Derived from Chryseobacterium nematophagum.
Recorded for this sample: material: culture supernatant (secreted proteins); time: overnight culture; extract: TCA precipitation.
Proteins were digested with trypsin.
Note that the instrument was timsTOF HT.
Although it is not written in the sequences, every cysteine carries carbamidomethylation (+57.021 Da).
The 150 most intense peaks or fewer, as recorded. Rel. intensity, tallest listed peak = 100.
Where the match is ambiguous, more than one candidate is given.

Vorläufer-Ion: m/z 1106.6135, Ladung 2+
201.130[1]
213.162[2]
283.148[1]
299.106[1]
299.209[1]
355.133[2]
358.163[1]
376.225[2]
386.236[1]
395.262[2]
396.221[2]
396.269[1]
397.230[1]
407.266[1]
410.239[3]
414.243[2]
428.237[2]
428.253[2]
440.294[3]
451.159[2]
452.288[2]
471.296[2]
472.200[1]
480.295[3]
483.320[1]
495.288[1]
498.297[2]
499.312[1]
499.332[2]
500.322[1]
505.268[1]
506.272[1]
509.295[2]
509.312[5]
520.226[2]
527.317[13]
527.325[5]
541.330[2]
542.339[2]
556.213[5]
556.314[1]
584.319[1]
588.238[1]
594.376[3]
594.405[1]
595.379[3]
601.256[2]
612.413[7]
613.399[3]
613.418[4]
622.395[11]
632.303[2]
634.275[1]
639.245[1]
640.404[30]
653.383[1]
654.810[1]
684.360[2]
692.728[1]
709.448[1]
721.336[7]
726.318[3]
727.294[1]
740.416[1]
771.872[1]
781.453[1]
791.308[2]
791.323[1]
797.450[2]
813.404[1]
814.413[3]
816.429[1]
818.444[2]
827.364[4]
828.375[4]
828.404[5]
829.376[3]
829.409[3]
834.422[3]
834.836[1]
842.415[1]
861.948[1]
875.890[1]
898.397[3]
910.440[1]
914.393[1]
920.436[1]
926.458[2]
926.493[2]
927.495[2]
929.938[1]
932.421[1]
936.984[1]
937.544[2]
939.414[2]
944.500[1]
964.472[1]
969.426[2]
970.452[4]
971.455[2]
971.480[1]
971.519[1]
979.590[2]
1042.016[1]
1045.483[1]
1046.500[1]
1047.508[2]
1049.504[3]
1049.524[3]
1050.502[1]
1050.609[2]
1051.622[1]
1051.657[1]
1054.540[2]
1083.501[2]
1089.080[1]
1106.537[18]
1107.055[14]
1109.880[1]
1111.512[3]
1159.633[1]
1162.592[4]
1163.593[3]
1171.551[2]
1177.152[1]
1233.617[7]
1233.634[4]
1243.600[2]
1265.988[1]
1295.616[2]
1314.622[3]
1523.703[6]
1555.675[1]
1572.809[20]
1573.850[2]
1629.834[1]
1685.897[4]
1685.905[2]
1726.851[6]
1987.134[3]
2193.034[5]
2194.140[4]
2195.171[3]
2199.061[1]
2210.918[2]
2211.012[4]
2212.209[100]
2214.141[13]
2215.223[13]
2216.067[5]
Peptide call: VGGISILPELALSQLSEEQTK
Confidence in the match: fairly high
Modifications: none; Molecular formula: C97H166N24O34; Precursor error: +5.7 ppm; Intensity explained: 42%; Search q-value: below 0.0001; Protein: LysR family transcriptional regulator (D1631_04525, A0A3M7TE36); Residues: 238-258; Protein's organism: Chryseobacterium nematophagum; Observed mass: 2211.212 Da
Matched peaks: 376.225 -> y3 | 396.221 -> b5-18 | 414.243 -> b5 | 505.268 -> y4 | 509.312 -> b6-18 | 527.317 -> b6 | 612.413 -> a7 | 613.418 -> a7 isotope | 622.395 -> b7-18 | 640.404 -> b7 | 721.336 -> y6 | 834.422 -> y7 | 979.590 -> b10 | 1049.504 -> y9 | 1050.502 -> y9 isotope | 1050.609 -> b11 | 1162.592 -> y10 | 1163.593 -> y10 isotope | 1233.634 -> y11 | 1572.809 -> y14 | 1685.897 -> y15 | 2212.209 -> precursor